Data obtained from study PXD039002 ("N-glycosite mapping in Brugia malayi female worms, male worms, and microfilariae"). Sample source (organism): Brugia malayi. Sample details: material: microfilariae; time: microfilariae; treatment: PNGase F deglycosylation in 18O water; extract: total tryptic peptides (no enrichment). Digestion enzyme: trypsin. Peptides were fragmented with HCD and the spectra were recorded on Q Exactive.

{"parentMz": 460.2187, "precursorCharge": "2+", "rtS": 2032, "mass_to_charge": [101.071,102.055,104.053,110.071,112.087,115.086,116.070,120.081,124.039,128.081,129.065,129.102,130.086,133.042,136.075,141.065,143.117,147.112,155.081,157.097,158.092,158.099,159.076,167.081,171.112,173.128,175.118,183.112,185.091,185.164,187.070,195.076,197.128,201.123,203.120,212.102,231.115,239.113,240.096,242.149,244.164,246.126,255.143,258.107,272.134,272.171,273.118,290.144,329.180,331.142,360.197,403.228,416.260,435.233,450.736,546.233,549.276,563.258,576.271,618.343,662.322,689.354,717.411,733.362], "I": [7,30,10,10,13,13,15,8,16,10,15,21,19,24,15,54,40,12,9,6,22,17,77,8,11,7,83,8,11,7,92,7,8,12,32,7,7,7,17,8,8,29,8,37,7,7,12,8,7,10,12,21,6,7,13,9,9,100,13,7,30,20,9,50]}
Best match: GEAVC(cam)LDR [99%]
Mods: carbamidomethylation on C5 | Calculated mass: 918.4229 Da | Precursor error: -0.1 ppm | Matched intensity: 56% | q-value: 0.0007 | From protein: Mitochondrial import inner membrane translocase subunit (bma-tin-10, A0A0K0J064) | Protein positions: 45-52 | Species: Brugia malayi | Neutral mass: 918.423 Da | Residues the ladder does not order: G1-E2
Labelled peaks: 563.258 -> y(4) | 187.070 -> b(2) | 175.118 -> y(1) | 159.076 -> a(2) | 733.362 -> y(6) | 143.117 -> internal-AV-28 | 258.107 -> b(3) | 662.322 -> y(5) | 102.055 -> E immonium | 133.042 -> C(cam) immonium | 158.092 -> y(1)-17 | 403.228 -> y(3) | 240.096 -> b(3)-18 | 112.087 -> R-17 immonium | 273.118 -> y(2)-17 | 171.112 -> internal-AV | 331.142 -> internal-AVC(cam) | 546.233 -> y(4)-17 | 290.144 -> y(2) | 272.134 -> y(2)-18